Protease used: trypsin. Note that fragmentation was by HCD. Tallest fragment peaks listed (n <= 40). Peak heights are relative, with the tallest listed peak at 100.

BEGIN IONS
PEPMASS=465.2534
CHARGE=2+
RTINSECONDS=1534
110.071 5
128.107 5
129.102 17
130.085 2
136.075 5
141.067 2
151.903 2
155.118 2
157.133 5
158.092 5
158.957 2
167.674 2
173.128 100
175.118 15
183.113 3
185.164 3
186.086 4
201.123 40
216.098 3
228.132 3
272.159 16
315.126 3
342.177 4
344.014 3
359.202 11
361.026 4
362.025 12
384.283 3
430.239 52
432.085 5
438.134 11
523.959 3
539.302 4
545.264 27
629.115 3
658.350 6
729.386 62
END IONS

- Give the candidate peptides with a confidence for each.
  1) TVALN(+0.98)APSR 99%

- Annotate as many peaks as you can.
  y1-17 at 158.092, a2 at 173.128, y1 at 175.118, b2-18 at 183.113, b2 at 201.123, b3 at 272.159, y3-17 at 342.177, y3 at 359.202, y4 at 430.239, y5 at 545.264, y6 at 658.350, y7 at 729.386

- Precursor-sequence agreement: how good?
  Calculation gives m/z 465.2562, hence an error of -6.0 ppm.